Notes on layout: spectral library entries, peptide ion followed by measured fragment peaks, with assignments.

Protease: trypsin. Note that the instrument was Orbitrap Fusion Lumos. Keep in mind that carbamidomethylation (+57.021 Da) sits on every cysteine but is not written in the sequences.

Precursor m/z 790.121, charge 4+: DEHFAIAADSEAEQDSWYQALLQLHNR
• 101.07=8 <imm Q>
• 102.05=25 <imm E>
• 110.07=10 <imm H>
• 114.17=2
• 120.08=4 <imm F>
• 129.07=4
• 130.05=3
• 134.08=3
• 136.08=13 <imm Y>
• 143.08=7 <internal AA>
• 157.13=8 <internal AI-CO>
• 159.08=4
• 159.09=24 <imm W>
• 173.09=10 <internal EA-CO>
• 175.07=5 <internal DS-CO>
• 175.12=12 <y1>
• 178.19=15
• 185.05=6 <internal DS-H2O>
• 185.13=6 <internal AI>
• 187.07=7 <internal AD>
• 189.09=5
• 192.21=4
• 199.07=13
• 201.09=14 <internal EA>
• 203.07=7 <internal DS>
• 215.03=4
• 217.08=17 <a2>
• 240.10=12 <internal EQ-H2O>
• 244.09=11 <internal QD>
• 246.13=5
• 256.09=11
• 258.11=15 <internal EQ>
• 267.11=5 <internal EH>
• 274.12=10 <internal SW>
• 289.16=21 <y2>
• 292.13=11 <internal YQ>
• 314.10=11 <internal DSE-H2O>
• 327.13=5
• 332.11=5 <internal DSE>
• 343.17=4
• 355.12=5
• 364.13=7 <b3-H2O>
• 371.13=8 <internal DSW-H2O>
• 382.13=35 <b3>
• 389.14=6 <internal DSW>
• 403.15=4
• 405.70=4
• 426.22=49 <y3>
• 428.21=5 <b8^2>
• 442.16=5
• 472.19=7
• 486.21=5
• 500.18=7
• 502.21=4
• 529.20=43 <b4>
• 533.24=6
• 538.30=6 <y9-NH3^2>
• 539.31=42 <y4>
• 552.21=4 <internal DSWY>
• 582.23=6 <b5-H2O>
• 584.75=8 <b11-H2O^2>
• 600.24=100 <b5>
• 602.24=4
• 628.24=5
• 667.36=61 <y5>
• 671.28=10
• 713.32=88 <b6>
• 721.89=6
• 742.31=5
• 780.44=75 <y6>
• 784.36=76 <b7>
• 823.41=7
• 855.40=32 <b8>
• 893.53=59 <y7>
• 942.46=9 <y15-NH3^2>
• 942.95=6
• 950.96=7 <y15^2>
• 964.57=89 <y8>
• 966.58=7
• 970.42=53 <b9>
• 1039.45=22 <b10-H2O>
• 1057.45=8 <b10>
• 1075.62=6
• 1076.60=6
• 1092.62=74 <y9>
• 1094.65=8
• 1168.50=8 <b11-H2O>
• 1186.51=7
• 1187.49=5
• 1255.68=25
• 1255.69=35 <y10>
• 1256.69=25
• 1441.76=9 <y11>
• 1528.81=34 <y12>
• 1643.82=21 <y13>
• 1754.86=29 <y14-NH3>
• 1771.89=16 <y14>
• 1901.95=18
• 1971.97=31 <y16>
Confidence: 99%

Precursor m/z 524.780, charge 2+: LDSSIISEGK
• 101.07=4
• 102.05=13 <imm E>
• 110.07=2
• 120.08=88
• 129.07=30
• 129.09=1
• 129.10=17 <y1-H2O>
• 130.07=4
• 130.09=10 <y1-NH3>
• 132.08=4
• 147.08=2
• 147.11=21 <y1>
• 154.10=1
• 157.13=3
• 159.09=68
• 166.09=2
• 167.08=2
• 170.06=4
• 172.11=1
• 173.13=2
• 175.09=9
• 182.09=3
• 183.11=15
• 186.12=2 <y2-H2O>
• 187.09=7
• 195.08=8
• 199.07=1
• 199.18=1
• 200.10=3
• 200.14=4
• 201.10=1
• 201.12=23 <a2>
• 204.13=12 <y2>
• 212.10=17
• 216.10=1
• 218.15=30
• 222.09=3
• 223.07=7
• 227.17=1
• 229.12=23 <b2>
• 231.11=4
• 240.10=60
• 258.11=8
• 270.14=6
• 299.10=4
• 306.16=15
• 315.17=4 <y3-H2O>
• 316.13=11
• 328.20=20
• 329.18=29
• 333.18=6 <y3>
• 334.15=20
• 342.14=14
• 346.21=31
• 359.17=7
• 367.16=6
• 385.17=10 <b4-H2O>
• 387.17=17
• 403.18=3 <b4>
• 404.70=3
• 420.21=32 <y4>
• 427.16=5
• 440.21=13
• 444.19=18
• 457.24=46
• 463.20=5
• 475.25=100
• 488.27=2
• 507.24=3
• 515.22=6
• 515.73=4
• 528.22=21
• 533.29=30 <y5>
• 545.25=9
• 556.22=9
• 573.24=19
• 583.23=1
• 591.26=3
• 625.31=5
• 626.29=2
• 643.32=1
• 644.30=19
• 646.38=13 <y6>
• 661.33=94
• 685.26=2
• 702.29=2
• 733.41=13 <y7>
• 791.38=3
• 802.43=3 <y8-H2O>
• 808.40=16
• 809.40=26
• 820.44=47 <y8>
• 902.40=2
• 917.46=11 <y9-H2O>
• 919.43=20
• 935.47=34 <y9>
Confidence: 99%

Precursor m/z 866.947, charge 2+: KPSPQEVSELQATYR
• 101.07=2 <imm Q>
• 101.11=1 <a1>
• 115.09=2
• 129.10=8
• 157.10=5 <internal PS-CO>
• 165.14=3
• 167.08=2 <internal PS-H2O>
• 175.12=8 <y1>
• 185.09=4 <internal PS>
• 198.12=3 <internal PQ-CO>
• 208.14=3 <b2-H2O>
• 209.13=7 <b2-NH3>
• 226.12=11 <internal PQ>
• 226.15=22 <b2>
• 248.14=2
• 258.11=2 <internal QE>
• 260.14=2
• 265.17=5
• 277.16=6
• 295.14=2 <internal SPQ-H2O>
• 295.17=3 <b3-H2O>
• 296.16=3 <b3-NH3>
• 313.15=1 <internal SPQ>
• 313.19=8 <b3>
• 321.15=2 <y2-NH3>
• 327.16=1
• 338.18=2 <y2>
• 355.16=11 <internal PQE>
• 422.20=1
• 439.23=3 <y3>
• 442.19=3 <internal SPQE>
• 454.23=5 <internal PQEV>
• 455.25=1
• 493.24=2 <y4-NH3>
• 510.27=6 <y4>
• 513.26=1
• 539.24=2 <internal PSPQE>
• 539.33=3
• 541.26=2 <internal PQEVS>
• 621.30=1 <y5-NH3>
• 638.32=10 <y5>
• 653.32=3 <y11-H2O^2>
• 667.33=2
• 701.86=2 <y12-H2O^2>
• 745.37=3 <y13-H2O^2>
• 751.41=14 <y6>
• 754.37=2 <y13^2>
• 766.41=2 <b7>
• 851.94=1
• 880.46=10 <y7>
• 949.46=2
• 967.48=41 <y8>
• 982.48=3 <b9>
• 1066.55=32 <y9>
• 1095.56=2 <b10>
• 1177.58=3 <y10-H2O>
• 1195.59=30 <y10>
• 1223.62=2 <b11>
• 1305.65=2 <y11-H2O>
• 1306.61=6 <y11-NH3>
• 1323.65=12 <y11>
• 1385.66=3
• 1402.69=1 <y12-H2O>
• 1403.68=7 <y12-NH3>
• 1420.70=74 <y12>
• 1489.71=2
• 1490.73=2
• 1507.74=19 <y13>
• 1604.78=17 <y14>
• 1714.86=27
• 1732.88=100 <precursor>
Confidence: 99%

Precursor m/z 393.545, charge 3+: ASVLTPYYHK
• 109.68=2
• 110.07=19 <imm H>
• 112.11=2
• 113.07=7
• 114.09=2
• 120.08=20
• 125.11=2
• 129.10=11 <y1-H2O>
• 130.09=9 <y1-NH3>
• 131.08=19 <a2>
• 136.08=32 <imm Y>
• 141.07=2 <b2-H2O>
• 142.12=7
• 142.88=2
• 143.54=2
• 145.06=3
• 146.23=2
• 147.11=23 <y1>
• 148.08=2
• 152.11=4
• 156.08=8
• 158.09=2
• 159.08=17 <b2>
• 159.11=49 <internal SV-CO>
• 160.08=3
• 162.06=2
• 169.13=3
• 171.11=15 <internal TP-CO>
• 175.12=6
• 176.07=3
• 181.10=4 <internal TP-H2O>
• 185.13=4
• 185.16=22 <internal VL-CO>
• 187.07=4
• 187.11=18 <internal SV>
• 187.14=15 <internal LT-CO>
• 197.13=3 <internal LT-H2O>
• 199.11=2 <internal TP>
• 204.14=7
• 205.10=3
• 211.18=8
• 213.12=4
• 213.16=15 <internal VL>
• 215.14=12 <internal LT>
• 219.15=10
• 223.11=10
• 233.13=8
• 240.13=16 <b3-H2O>
• 247.14=2
• 258.14=10 <b3>
• 261.12=19
• 266.16=20 <y2-H2O>
• 273.13=8 <internal YH-CO>
• 280.13=9
• 284.17=44 <y2>
• 289.15=9
• 294.18=10
• 301.13=24 <internal YH>
• 314.20=3 <internal VLT>
• 319.14=4
• 344.16=3
• 345.17=7
• 375.21=4
• 396.20=3
• 424.19=8 <internal PYY>
• 447.23=22 <y3>
• 464.19=6 <internal YYH>
• 492.19=6
• 530.23=3
• 533.25=8
• 547.25=11
• 561.25=9 <internal PYYH>
• 579.25=5
• 610.29=14 <y4>
• 620.30=3
• 680.31=3
• 689.34=7
• 707.35=100 <y5>
• 764.37=4
• 790.38=3 <y6-H2O>
• 808.39=19 <y6>
• 903.49=3
• 921.48=3 <y7>
• 922.48=4
Confidence: 99%

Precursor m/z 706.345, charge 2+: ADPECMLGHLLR
• 110.07=2 <imm H>
• 115.09=2
• 133.04=3 <imm C(cam)>
• 141.07=6
• 159.08=4 <a2>
• 175.12=15 <y1>
• 185.09=2 <internal DP-CO>
• 187.07=4 <b2>
• 195.09=1 <internal GH>
• 199.11=23 <internal PE-CO>
• 199.13=1
• 213.09=1 <internal DP>
• 216.08=2
• 227.10=27 <internal PE>
• 244.13=3
• 264.08=2 <internal CM-CO>
• 272.07=1 <internal EC-H2O>
• 284.12=2 <b3>
• 288.20=9 <y2>
• 290.08=2 <internal EC>
• 292.08=3 <internal CM>
• 296.12=3
• 308.17=4 <internal LGH>
• 342.13=3 <internal DPE>
• 354.73=1 <y6^2>
• 359.14=4
• 387.13=26 <internal PEC>
• 395.15=1 <b4-H2O>
• 401.29=11 <y3>
• 403.11=1 <internal ECM-H2O>
• 404.16=1
• 405.16=1 <internal CML>
• 413.17=3 <b4>
• 421.12=1 <internal ECM>
• 421.26=1 <internal LGHL>
• 427.16=2
• 490.18=3
• 491.75=1 <y8-NH3^2>
• 502.16=1 <internal DPEC>
• 518.17=8 <internal PECM>
• 521.32=1 <y4-NH3>
• 538.34=15 <y4>
• 569.78=2
• 573.20=2 <b5>
• 578.34=2 <y5-NH3>
• 595.37=58 <y5>
• 595.80=4
• 603.26=3
• 604.31=3 <y10-H2O^2>
• 604.80=3 <y10-NH3^2>
• 631.25=3 <internal PECML>
• 670.83=2 <y11^2>
• 671.32=2
• 691.43=1 <y6-NH3>
• 704.23=2 <b6>
• 708.45=44 <y6>
• 712.32=2
• 797.33=2
• 822.47=1 <y7-NH3>
• 825.34=4
• 839.49=39 <y7>
• 908.51=1
• 938.42=3
• 939.45=1
• 982.49=4 <y8-NH3>
• 999.52=100 <y8>
• 1051.50=4
• 1097.50=2
• 1110.55=13 <y9-H2O>
• 1128.56=47 <y9>
• 1138.54=1
• 1139.55=1
• 1225.61=98 <y10>
• 1411.67=8 <precursor>
Confidence: 99%

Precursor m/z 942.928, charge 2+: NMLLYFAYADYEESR
• 105.89=1
• 108.87=2
• 110.07=2
• 112.09=2 <imm R-NH3>
• 120.08=4 <imm F>
• 125.07=1
• 133.04=1
• 136.08=11 <imm Y>
• 153.06=3
• 158.09=2 <y1-NH3>
• 159.09=2
• 170.09=24
• 170.99=2
• 175.12=9 <y1>
• 183.15=4
• 199.18=4 <internal LL-CO>
• 218.10=33 <a2>
• 220.35=1
• 227.18=5 <internal LL>
• 229.06=4 <b2-NH3>
• 235.11=2 <internal AY>
• 241.08=2
• 244.13=3
• 245.13=5
• 246.09=59 <b2>
• 249.16=2 <internal LY-CO>
• 262.15=22 <y2>
• 277.15=4 <internal LY>
• 278.11=4
• 283.14=5 <internal YF-CO>
• 300.14=5
• 311.14=4 <internal YF>
• 324.14=4
• 331.18=5 <a3>
• 341.17=6 <b3-H2O>
• 342.15=9 <b3-NH3>
• 345.16=2
• 350.14=5 <internal YAD>
• 359.17=100 <b3>
• 364.13=3
• 382.18=5 <internal YFA>
• 390.24=2
• 391.19=15 <y3>
• 409.15=3
• 412.23=3
• 421.17=3 <internal AYAD>
• 424.05=2
• 455.23=4 <b4-NH3>
• 461.22=3
• 472.26=10 <b4>
• 477.22=3
• 481.12=2
• 520.24=4 <y4>
• 522.23=2
• 574.30=2
• 646.34=2
• 683.30=66 <y5>
• 781.30=4 <y6-NH3>
• 798.33=16 <y6>
• 869.36=28 <y7>
• 873.79=2
• 884.38=4
• 983.45=3
• 1032.42=44 <y8>
• 1096.54=4
• 1103.46=62 <y9>
• 1189.56=6
• 1250.53=77 <y10>
• 1250.84=3
• 1271.24=2
• 1361.60=2
• 1413.59=80 <y11>
• 1415.00=1
• 1429.68=2
• 1526.69=14 <y12>
• 1527.68=19
• 1639.78=7
Confidence: 99%